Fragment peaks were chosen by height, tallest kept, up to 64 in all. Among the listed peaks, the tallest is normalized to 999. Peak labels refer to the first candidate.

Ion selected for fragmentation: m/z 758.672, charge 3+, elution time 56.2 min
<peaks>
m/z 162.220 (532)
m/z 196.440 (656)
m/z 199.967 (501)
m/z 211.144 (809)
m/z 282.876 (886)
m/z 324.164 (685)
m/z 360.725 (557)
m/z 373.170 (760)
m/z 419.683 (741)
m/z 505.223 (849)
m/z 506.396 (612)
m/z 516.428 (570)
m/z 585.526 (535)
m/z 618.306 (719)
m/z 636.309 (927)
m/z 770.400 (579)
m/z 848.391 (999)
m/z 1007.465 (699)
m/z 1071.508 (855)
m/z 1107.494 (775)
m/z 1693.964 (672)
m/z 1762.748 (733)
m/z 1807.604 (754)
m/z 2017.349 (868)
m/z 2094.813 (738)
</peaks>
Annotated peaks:
848.391  y7
636.309  b7
505.223  y4
1107.494  y9
373.170  y3-NH3
618.306  y5
1007.465  b10
324.164  b3
Peptide call: VHSPSGALEEC(cam)C(cam)VTEIDQDK (confidence 0.90)
Molecular formula: C92H148N26O37S2
Monoisotopic mass: 2272.9940 Da
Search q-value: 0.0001
Protein: Filamin A (flna, A0A671TIY6)
Location: 2321-2340
Observed mass: 2272.994 Da
Order not fixed by the main ion series: V1-S3, P4-A7, L8-E10, C12-V13, T14-E15, D17-K20

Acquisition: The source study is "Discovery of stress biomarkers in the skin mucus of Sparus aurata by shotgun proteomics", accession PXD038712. The material is from Sparus aurata. Sample details: material: skin mucus; treatment: hypoxia. Proteolytic enzyme: trypsin. The experiment used Q Exactive as its mass spectrometer.